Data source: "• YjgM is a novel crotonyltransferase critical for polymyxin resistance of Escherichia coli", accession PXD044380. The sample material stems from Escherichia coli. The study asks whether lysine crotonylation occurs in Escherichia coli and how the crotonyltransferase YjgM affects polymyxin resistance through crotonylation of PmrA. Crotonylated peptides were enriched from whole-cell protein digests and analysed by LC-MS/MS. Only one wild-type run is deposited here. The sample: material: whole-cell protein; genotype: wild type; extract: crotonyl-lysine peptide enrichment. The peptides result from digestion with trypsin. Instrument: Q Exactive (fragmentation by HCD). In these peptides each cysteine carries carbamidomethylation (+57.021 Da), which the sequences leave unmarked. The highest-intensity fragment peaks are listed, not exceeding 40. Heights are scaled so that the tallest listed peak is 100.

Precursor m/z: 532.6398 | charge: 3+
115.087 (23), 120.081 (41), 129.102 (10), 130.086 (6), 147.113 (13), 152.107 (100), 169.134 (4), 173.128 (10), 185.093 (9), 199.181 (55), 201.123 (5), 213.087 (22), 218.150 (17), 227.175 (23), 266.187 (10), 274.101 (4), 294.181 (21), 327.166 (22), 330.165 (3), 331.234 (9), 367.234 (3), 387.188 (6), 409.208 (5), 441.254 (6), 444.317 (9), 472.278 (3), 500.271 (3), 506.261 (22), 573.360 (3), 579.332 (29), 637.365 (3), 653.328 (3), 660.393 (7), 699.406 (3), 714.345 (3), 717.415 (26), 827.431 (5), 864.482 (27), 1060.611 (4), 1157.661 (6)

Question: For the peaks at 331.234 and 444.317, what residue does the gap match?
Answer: Observed 113.083, residue mass 113.084, matched to leucine or isoleucine (L/I).

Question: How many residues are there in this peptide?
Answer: 14 residues in total.

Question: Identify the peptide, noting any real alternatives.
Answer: ILPDPK(+68.03)FGSELLAK
Confidence in the match: 99%

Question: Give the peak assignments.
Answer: 147.113 (y1), 218.150 (y2), 331.234 (y3), 444.317 (y4), 573.360 (y5), 660.393 (y6), 717.415 (y7), 864.482 (y8), 1060.611 (y9), 1157.661 (y10), 579.332 (y10^2), 227.175 (b2), 129.102 (y1-H2O), 130.086 (y1-NH3), 201.123 (y2-NH3), 699.406 (y7-H2O), 199.181 (a2), 185.093 (PD-CO internal), 213.087 (PD internal), 266.187 (PK(+68.03)-CO internal), 294.181 (PK(+68.03) internal), 330.165 (SEL internal), 387.188 (GSEL internal), 409.208 (DPK(+68.03) internal), 506.261 (PDPK(+68.03) internal), 653.328 (PDPK(+68.03)F internal), 714.345 (PK(+68.03)FGSE internal), 120.081 (F immonium)

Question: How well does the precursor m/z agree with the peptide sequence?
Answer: The calculated m/z is 532.6396, so the error is +0.3 ppm.

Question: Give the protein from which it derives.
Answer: Small ribosomal subunit protein uS7 (rpsG, P66607), residues 12 to 25.